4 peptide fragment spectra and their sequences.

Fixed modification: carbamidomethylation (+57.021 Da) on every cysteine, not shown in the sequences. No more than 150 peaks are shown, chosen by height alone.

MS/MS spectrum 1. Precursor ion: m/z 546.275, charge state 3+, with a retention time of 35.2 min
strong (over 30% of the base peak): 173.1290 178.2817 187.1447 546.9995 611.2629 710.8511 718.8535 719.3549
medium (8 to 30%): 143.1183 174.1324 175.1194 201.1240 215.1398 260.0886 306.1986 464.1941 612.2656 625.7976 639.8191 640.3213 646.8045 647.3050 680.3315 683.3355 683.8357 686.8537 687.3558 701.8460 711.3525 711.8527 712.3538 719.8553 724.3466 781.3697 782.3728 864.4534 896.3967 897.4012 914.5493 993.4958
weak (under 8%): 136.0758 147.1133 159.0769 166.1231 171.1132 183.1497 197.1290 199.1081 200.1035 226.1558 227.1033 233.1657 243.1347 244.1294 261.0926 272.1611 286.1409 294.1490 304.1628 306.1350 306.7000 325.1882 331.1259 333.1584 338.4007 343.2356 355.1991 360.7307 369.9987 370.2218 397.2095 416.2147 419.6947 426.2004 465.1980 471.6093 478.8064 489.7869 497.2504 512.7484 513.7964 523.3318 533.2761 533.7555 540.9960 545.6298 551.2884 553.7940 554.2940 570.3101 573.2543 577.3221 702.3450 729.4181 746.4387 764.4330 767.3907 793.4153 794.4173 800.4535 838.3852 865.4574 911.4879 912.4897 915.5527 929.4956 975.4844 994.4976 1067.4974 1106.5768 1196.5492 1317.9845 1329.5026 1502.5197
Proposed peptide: SLASGDLEAIEKEM[+15.9949]K
Match confidence: 0.99
Runners-up: -
Identified fragments: 147.1133 [y1] | 173.1290 [a2] | 174.1324 [a2 iso1] | 201.1240 [b2] | 260.0886 [internal-SGD] | 261.0926 [internal-SGD iso1] | 272.1611 [b3] | 286.1409 [internal-GDL] | 294.1490 [y2] | 331.1259 [internal-ASGD] | 397.2095 [y6++] | 416.2147 [b5] | 497.2504 [y8++] | 533.2761 [y4-H2O] | 551.2884 [y4] | 553.7940 [y9++] | 554.2940 [y9++ iso1] | 639.8191 [y11++] | 640.3213 [y11++ iso1] | 680.3315 [y5] | 683.3355 [y12++] | 683.8357 [y12++ iso1] | 686.8537 [y13-CH4SO++] | 687.3558 [y13-CH4SO++ iso1] | 718.8535 [y13++] | 719.3549 [y13++ iso1] | 719.8553 [y13++ iso2] | 729.4181 [y6-CH4SO] | 793.4153 [y6] | 794.4173 [y6 iso1] | 800.4535 [y7-CH4SO] | 864.4534 [y7] | 865.4574 [y7 iso1] | 929.4956 [y8-CH4SO] | 975.4844 [y8-H2O] | 993.4958 [y8] | 994.4976 [y8 iso1] | 1106.5768 [y9]

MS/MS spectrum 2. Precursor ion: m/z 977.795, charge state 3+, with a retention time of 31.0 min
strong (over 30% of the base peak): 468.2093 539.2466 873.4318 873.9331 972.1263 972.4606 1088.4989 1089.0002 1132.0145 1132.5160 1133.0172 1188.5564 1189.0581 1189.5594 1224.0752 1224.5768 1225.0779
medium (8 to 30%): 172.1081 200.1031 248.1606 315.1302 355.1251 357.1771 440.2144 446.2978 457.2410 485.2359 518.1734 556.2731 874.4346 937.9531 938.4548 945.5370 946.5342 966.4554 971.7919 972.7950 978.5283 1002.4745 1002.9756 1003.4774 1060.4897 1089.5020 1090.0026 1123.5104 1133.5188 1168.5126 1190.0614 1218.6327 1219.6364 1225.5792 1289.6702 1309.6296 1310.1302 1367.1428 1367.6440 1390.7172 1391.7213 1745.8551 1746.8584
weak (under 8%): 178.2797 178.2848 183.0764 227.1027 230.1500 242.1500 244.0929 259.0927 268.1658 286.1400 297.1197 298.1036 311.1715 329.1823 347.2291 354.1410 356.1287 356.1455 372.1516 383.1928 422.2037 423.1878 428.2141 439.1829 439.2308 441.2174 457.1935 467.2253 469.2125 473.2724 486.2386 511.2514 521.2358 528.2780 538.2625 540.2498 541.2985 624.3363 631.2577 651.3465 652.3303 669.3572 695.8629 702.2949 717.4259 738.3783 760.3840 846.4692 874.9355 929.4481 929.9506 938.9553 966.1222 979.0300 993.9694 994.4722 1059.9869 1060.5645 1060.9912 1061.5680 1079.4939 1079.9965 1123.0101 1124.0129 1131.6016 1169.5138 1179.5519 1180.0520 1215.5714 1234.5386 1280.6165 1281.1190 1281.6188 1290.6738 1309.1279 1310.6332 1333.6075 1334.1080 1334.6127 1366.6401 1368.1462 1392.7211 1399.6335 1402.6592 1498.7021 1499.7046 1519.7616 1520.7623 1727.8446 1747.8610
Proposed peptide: QADGLALSGDEEPEETASADVERDVVTK
Match confidence: 0.99
Runners-up: -
Identified fragments: 172.1081 [a2] | 183.0764 [b2-NH3] | 200.1031 [b2] | 227.1027 [internal-EP] | 230.1500 [y2-H2O] | 242.1500 [internal-GLA] | 244.0929 [internal-ADG] | 248.1606 [y2] | 259.0927 [internal-EE] | 286.1400 [internal-DGL] | 297.1197 [b3-H2O] | 298.1036 [b3-NH3] | 315.1302 [b3] | 329.1823 [internal-ALSG] | 347.2291 [y3] | 354.1410 [b4-H2O] | 355.1251 [b4-NH3] | 356.1287 [b4-NH3 iso1] | 356.1455 [internal-EEP] | 357.1771 [internal-ADGL] | 372.1516 [b4] | 446.2978 [y4] | 457.1935 [internal-PEET] | 457.2410 [a5] | 467.2253 [b5-H2O] | 468.2093 [b5-NH3] | 469.2125 [b5-NH3 iso1] | 473.2724 [y8++] | 485.2359 [b5] | 486.2386 [b5 iso1] | 528.2780 [a6] | 538.2625 [b6-H2O] | 539.2466 [b6-NH3] | 540.2498 [b6-NH3 iso1] | 556.2731 [b6] | 651.3465 [b7-H2O] | 652.3303 [b7-NH3] | 669.3572 [b7] | 695.8629 [y13++] | 717.4259 [y6] | 738.3783 [b8-H2O] | 760.3840 [y14++] | 846.4692 [y7] | 873.4318 [y16++] | 873.9331 [y16++ iso1] | 874.4346 [y16++ iso2] | 874.9355 [y16++ iso3] | 929.4481 [y17-NH3++] | 929.9506 [y17-NH3++ iso1] | 937.9531 [y17++] | 938.4548 [y17++ iso1] | 938.9553 [y17++ iso2] | 945.5370 [y8] | 946.5342 [y8 iso1] | 971.7919 [parent-H2O+++] | 972.1263 [parent-H2O+++ iso1] | 972.4606 [parent-H2O+++ iso2] | 972.7950 [parent-H2O+++ iso3] | 993.9694 [y18-NH3++] | 994.4722 [y18-NH3++ iso1] | 1002.4745 [y18++] | 1002.9756 [y18++ iso1] | 1003.4774 [y18++ iso2] | 1059.9869 [y19++] | 1060.4897 [y19++ iso1] | 1060.5645 [y9] | 1060.9912 [y19++ iso2] | 1061.5680 [y9 iso1] | 1079.4939 [y20-H2O++] | 1079.9965 [y20-H2O++ iso1] | 1088.4989 [y20++] | 1089.0002 [y20++ iso1] | 1089.5020 [y20++ iso2] | 1090.0026 [y20++ iso3] | 1123.0101 [y21-H2O++] | 1123.5104 [y21-NH3++] | 1124.0129 [y21-NH3++ iso1] | 1131.6016 [y10] | 1132.0145 [y21++] | 1132.5160 [y21++ iso1] | 1133.0172 [y21++ iso2] | 1133.5188 [y21++ iso3] | 1168.5126 [b12-H2O] | 1169.5138 [b12-H2O iso1] | 1179.5519 [y22-H2O++] | 1180.0520 [y22-H2O++ iso1] | 1188.5564 [y22++] | 1189.0581 [y22++ iso1] | 1189.5594 [y22++ iso2] | 1190.0614 [y22++ iso3] | 1215.5714 [y23-NH3++] | 1218.6327 [y11] | 1219.6364 [y11 iso1] | 1224.0752 [y23++] | 1224.5768 [y23++ iso1] | 1225.0779 [y23++ iso2] | 1225.5792 [y23++ iso3] | 1234.5386 [b24-H2O++] | 1280.6165 [y24++] | 1281.1190 [y24++ iso1] | 1281.6188 [y24++ iso2] | 1289.6702 [y12] | 1290.6738 [y12 iso1] | 1309.1279 [y25++] | 1309.6296 [y25++ iso1] | 1310.1302 [y25++ iso2] | 1310.6332 [y25++ iso3] | 1333.6075 [b26-H2O++] | 1334.1080 [b26-H2O++ iso1] | 1334.6127 [b26-H2O++ iso2] | 1366.6401 [y26++] | 1367.1428 [y26++ iso1] | 1367.6440 [y26++ iso2] | 1368.1462 [y26++ iso3] | 1390.7172 [y13] | 1391.7213 [y13 iso1] | 1392.7211 [y13 iso2] | 1519.7616 [y14] | 1520.7623 [y14 iso1] | 1727.8446 [y16-H2O] | 1745.8551 [y16] | 1746.8584 [y16 iso1] | 1747.8610 [y16 iso2]

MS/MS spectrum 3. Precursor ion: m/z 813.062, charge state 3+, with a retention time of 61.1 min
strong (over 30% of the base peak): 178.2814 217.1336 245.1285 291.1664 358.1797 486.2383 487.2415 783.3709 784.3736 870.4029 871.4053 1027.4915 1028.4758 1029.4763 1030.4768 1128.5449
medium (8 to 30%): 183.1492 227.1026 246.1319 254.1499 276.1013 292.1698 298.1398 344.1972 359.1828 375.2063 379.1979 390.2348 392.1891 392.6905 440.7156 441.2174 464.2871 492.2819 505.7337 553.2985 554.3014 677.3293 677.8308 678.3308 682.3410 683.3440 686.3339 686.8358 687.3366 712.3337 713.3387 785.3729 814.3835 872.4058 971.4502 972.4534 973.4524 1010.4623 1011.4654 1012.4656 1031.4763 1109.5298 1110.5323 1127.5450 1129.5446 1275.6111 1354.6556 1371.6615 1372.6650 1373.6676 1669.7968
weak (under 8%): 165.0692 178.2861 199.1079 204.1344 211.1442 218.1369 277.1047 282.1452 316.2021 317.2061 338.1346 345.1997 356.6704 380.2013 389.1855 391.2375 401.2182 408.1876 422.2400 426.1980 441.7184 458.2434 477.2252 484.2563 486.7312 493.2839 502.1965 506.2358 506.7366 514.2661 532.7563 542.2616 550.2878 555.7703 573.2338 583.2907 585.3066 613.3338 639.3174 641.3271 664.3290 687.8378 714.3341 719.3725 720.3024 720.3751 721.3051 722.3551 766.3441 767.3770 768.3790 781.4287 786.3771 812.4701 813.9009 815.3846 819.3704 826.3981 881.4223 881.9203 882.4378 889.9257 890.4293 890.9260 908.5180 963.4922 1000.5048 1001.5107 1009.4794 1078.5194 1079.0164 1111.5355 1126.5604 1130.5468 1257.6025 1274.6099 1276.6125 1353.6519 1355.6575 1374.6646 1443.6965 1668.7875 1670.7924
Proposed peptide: [-17.0265]-QAVPLM[+15.9949]NPESPFVGTGMEHVAAR
Match confidence: 0.90
Runners-up: -
Identified fragments: 254.1499 [a3] | 282.1452 [b3] | 344.1972 [internal-PFV] | 345.1997 [internal-PFV iso1] | 358.1797 [internal-PLM[+15.9949]] | 359.1828 [internal-PLM[+15.9949] iso1] | 379.1979 [b4] | 380.2013 [b4 iso1] | 401.2182 [internal-PFVG] | 464.2871 [a5] | 477.2252 [y9-H2O++] | 486.2383 [y9++] | 492.2819 [b5] | 493.2839 [b5 iso1] | 505.7337 [y10-H2O++] | 506.2358 [y10-H2O++ iso1] | 506.7366 [y10-H2O++ iso2] | 555.7703 [y11-NH3++] | 639.3174 [b6] | 677.3293 [y13-H2O++] | 677.8308 [y13-NH3++] | 678.3308 [y13-NH3++ iso1] | 686.3339 [y13++] | 686.8358 [y13++ iso1] | 687.3366 [y13++ iso2] | 687.8378 [y13++ iso3] | 890.9260 [y17-H2O++] | 971.4502 [y9] | 972.4534 [y9 iso1] | 973.4524 [y9 iso2] | 1010.4623 [y10-H2O] | 1011.4654 [y10-H2O iso1] | 1012.4656 [y10-H2O iso2] | 1028.4758 [y10] | 1029.4763 [y10 iso1] | 1030.4768 [y10 iso2] | 1031.4763 [y10 iso3] | 1078.5194 [y20++] | 1079.0164 [y20++ iso1] | 1109.5298 [y11-H2O] | 1110.5323 [y11-NH3] | 1111.5355 [y11-NH3 iso1] | 1127.5450 [y11] | 1128.5449 [y11 iso1] | 1129.5446 [y11 iso2] | 1130.5468 [y11 iso3] | 1257.6025 [y12-NH3] | 1274.6099 [y12] | 1353.6519 [y13-H2O] | 1354.6556 [y13-NH3] | 1355.6575 [y13-NH3 iso1] | 1371.6615 [y13] | 1372.6650 [y13 iso1] | 1373.6676 [y13 iso2] | 1374.6646 [y13 iso3]

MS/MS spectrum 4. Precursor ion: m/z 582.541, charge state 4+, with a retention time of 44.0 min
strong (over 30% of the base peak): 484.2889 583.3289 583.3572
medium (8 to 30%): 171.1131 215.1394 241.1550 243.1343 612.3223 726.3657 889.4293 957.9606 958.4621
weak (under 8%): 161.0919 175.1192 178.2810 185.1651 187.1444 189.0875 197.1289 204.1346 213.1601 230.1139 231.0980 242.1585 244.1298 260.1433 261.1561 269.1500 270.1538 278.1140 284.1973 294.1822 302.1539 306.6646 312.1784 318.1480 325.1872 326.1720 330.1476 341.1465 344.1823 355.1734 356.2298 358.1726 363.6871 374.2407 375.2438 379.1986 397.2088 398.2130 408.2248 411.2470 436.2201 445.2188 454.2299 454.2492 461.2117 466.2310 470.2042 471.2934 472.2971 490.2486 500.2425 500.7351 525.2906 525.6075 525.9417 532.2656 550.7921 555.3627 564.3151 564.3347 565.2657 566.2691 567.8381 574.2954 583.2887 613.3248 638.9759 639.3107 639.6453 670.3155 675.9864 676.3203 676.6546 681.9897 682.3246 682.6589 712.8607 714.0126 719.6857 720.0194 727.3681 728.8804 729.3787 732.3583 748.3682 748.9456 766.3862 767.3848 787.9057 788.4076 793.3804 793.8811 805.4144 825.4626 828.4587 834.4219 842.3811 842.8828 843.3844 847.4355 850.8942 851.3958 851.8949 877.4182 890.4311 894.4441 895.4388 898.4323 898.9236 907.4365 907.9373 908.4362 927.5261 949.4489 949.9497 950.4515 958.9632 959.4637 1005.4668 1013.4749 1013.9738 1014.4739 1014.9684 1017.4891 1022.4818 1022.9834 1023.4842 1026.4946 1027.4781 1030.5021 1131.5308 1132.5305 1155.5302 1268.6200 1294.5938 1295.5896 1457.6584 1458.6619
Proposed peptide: AVIETLDKYYNQYNSNVHR
Match confidence: 0.99
Runners-up: -
Identified fragments: 171.1131 [b2] | 175.1192 [y1] | 284.1973 [b3] | 306.6646 [y5++] | 312.1784 [y2] | 326.1720 [internal-IET-H2O] | 344.1823 [internal-IET] | 355.1734 [y6-NH3++] | 363.6871 [y6++] | 411.2470 [y3] | 445.2188 [y7++] | 500.2425 [y8-H2O++] | 500.7351 [y8-NH3++] | 525.2906 [y4] | 566.2691 [y9++] | 612.3223 [y5] | 613.3248 [y5 iso1] | 638.9759 [y15+++] | 639.3107 [y15+++ iso1] | 639.6453 [y15+++ iso2] | 681.9897 [y16+++] | 682.3246 [y16+++ iso1] | 682.6589 [y16+++ iso2] | 719.6857 [y17+++] | 720.0194 [y17+++ iso1] | 726.3657 [y6] | 727.3681 [y6 iso1] | 793.3804 [y12++] | 793.8811 [y12++ iso1] | 842.3811 [y13-NH3++] | 842.8828 [y13-NH3++ iso1] | 843.3844 [y13-NH3++ iso2] | 850.8942 [y13++] | 851.3958 [y13++ iso1] | 851.8949 [y13++ iso2] | 889.4293 [y7] | 890.4311 [y7 iso1] | 898.4323 [y14-H2O++] | 907.4365 [y14++] | 907.9373 [y14++ iso1] | 908.4362 [y14++ iso2] | 949.4489 [y15-NH3++] | 949.9497 [y15-NH3++ iso1] | 950.4515 [y15-NH3++ iso2] | 957.9606 [y15++] | 958.4621 [y15++ iso1] | 958.9632 [y15++ iso2] | 959.4637 [y15++ iso3] | 1013.4749 [y16-H2O++] | 1013.9738 [y16-H2O++ iso1] | 1014.4739 [y16-H2O++ iso2] | 1014.9684 [y16-H2O++ iso3] | 1017.4891 [y8] | 1022.4818 [y16++] | 1022.9834 [y16++ iso1] | 1023.4842 [y16++ iso2] | 1131.5308 [y9] | 1132.5305 [y9 iso1] | 1294.5938 [y10] | 1295.5896 [y10 iso1] | 1457.6584 [y11] | 1458.6619 [y11 iso1]

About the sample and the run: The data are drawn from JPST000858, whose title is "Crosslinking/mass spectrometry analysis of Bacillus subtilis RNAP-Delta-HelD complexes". Protease: trypsin. The measurements were made on Orbitrap Fusion Lumos.